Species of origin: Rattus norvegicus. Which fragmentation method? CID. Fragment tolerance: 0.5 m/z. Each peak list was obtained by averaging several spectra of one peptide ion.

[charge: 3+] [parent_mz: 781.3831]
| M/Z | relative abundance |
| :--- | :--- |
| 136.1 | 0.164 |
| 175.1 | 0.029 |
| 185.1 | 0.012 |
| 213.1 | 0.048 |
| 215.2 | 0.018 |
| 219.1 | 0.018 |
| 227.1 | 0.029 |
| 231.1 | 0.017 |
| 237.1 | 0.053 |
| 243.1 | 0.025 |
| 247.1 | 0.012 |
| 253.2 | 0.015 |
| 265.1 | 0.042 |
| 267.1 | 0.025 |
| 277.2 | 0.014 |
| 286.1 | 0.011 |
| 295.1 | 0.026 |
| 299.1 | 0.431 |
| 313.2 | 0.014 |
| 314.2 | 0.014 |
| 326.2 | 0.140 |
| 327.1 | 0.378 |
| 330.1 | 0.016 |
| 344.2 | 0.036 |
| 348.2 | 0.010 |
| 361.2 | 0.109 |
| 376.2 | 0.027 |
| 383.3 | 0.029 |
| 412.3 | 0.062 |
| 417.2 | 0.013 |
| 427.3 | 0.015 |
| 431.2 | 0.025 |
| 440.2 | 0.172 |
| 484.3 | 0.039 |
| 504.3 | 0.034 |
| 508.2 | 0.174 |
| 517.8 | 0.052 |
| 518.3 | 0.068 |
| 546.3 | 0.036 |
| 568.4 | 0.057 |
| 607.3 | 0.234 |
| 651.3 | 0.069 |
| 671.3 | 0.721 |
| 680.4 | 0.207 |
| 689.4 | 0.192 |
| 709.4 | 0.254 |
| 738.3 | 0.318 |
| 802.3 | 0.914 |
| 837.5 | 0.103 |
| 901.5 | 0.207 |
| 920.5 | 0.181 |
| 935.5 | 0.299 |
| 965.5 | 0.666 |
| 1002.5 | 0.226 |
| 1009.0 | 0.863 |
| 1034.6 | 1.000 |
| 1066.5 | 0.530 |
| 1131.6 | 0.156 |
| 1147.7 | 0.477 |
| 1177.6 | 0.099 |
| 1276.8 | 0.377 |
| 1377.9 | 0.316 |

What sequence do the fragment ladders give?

A precursor at m/z 781.3831 with charge 3+ means a neutral mass of 2341.127 Da.

Start at 19.018 (water plus a proton) and follow the y series from the C-terminus:
y1 175.1: +156.1 = R
y2 361.2: +186.1 = W
y3 508.2: +147.0 = a mass that would fit F, or M(+15.99)
y4 671.3: +163.1 = Y
y5 802.3: +131.0 = M
y6 965.5: +163.2 = Y
y7 1066.5: +101.0 = T
Interval from the last y ion to the full peptide (MH+): 1275.6 = a gap (residues unknown)

b series, read from the N-terminus, starting from a proton (1.007):
b2 327.1: +326.1 = a mass that would fit Y + Y
b3 440.2: +113.1 = L/I
b5 709.4: +269.2 = a gap that may be L/I + R (this step gives no order)
b7 935.5: +226.1 = a gap that may be E + P, or L/I + L/I (this step gives no order)
b8 1034.6: +99.1 = V
b9 1147.7: +113.1 = L/I
b10 1276.8: +129.1 = E
b11 1377.9: +101.1 = T

Putting the steps together: [gap 326.1]L[gap 269.2][gap 226.1]VLETYMY[gap 147.0]WR. This is not a full sequence. Leu and Ile weigh the same, so both are written L.

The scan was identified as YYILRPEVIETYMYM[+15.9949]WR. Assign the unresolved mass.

YY weighs 326.127, for the gap of 326.1.
LR weighs 269.185, for the gap of 269.2.
PE weighs 226.095, for the gap of 226.1.
M[+15.9949] weighs 147.035, for the gap of 147.0.
Total: 2341.128 Da calculated, 2341.127 Da from the precursor.

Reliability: 99%
Fragment ions:
1034.6 b8
802.3 y5
671.3 y4
965.5 y6
1066.5 y7
1147.7 b9
299.1 a2
327.1 b2
1276.8 b10
1377.9 b11
935.5 b7
709.4 b5
680.4 b11-H2O++
689.4 b11++
508.2 y3
440.2 b3
136.1 imm Y
361.2 y2
1177.6 y8-H2O
412.3 a3
517.8 b8++
344.2 y2-NH3
175.1 y1